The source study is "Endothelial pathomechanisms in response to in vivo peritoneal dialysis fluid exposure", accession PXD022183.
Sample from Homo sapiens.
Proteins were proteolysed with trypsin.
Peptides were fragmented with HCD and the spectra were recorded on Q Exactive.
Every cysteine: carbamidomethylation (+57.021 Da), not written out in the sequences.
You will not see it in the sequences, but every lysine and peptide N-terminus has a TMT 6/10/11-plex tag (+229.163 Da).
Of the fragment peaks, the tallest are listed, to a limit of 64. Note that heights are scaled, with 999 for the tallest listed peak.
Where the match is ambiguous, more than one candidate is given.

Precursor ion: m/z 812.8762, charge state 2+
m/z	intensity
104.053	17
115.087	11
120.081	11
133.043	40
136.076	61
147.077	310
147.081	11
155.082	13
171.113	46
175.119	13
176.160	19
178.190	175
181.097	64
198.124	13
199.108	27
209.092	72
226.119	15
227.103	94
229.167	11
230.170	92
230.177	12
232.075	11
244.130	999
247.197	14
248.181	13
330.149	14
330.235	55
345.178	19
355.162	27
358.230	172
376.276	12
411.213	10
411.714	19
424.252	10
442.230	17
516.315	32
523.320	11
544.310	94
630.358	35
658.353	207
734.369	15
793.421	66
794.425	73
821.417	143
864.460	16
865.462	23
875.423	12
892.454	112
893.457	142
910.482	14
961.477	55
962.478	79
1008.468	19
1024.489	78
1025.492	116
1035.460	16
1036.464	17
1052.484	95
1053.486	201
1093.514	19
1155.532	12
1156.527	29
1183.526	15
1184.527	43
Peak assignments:
y1 +Q: 147.077
y2 +P: 244.130
y3 +T: 345.178
y4 +P: 442.230
b1 +Q: 358.230
b2 +W: 544.310
b3 +N: 658.353
b4 +Y: 821.417
b5 +A: 892.454
b6 +C: 1052.484
b7 +M: 1183.526
y2-H2O: 226.119
y2-NH3: 227.103
b5-NH3: 875.423
b6-NH3: 1035.460
a1: 330.235
a2: 516.315
a3: 630.358
a4: 793.421
a5: 864.460
a6: 1024.489
a7: 1155.532
int(PT-CO): 171.113
int(PT-H2O): 181.097
int(PT): 199.108
int(AC): 232.075
int(MPT): 330.149
immonium M: 104.053
immonium C(cam): 133.043
immonium Y: 136.076
cleaved tag: 230.170
b6-NH3 iso1: 1036.464
Candidate peptides:
#1 QWNYACMPTPQ - almost certain
Modifications: only the fixed ones
Chemical formula: C69[13C]4H106N17[15N]O20S2
Intensity explained: 70%
Bond coverage: 10 of 10
From protein: Dermatopontin (DPT, Q07507)
Species: Homo sapiens
Specificity: one end was not made by the enzyme
Order not fixed by the main ion series: none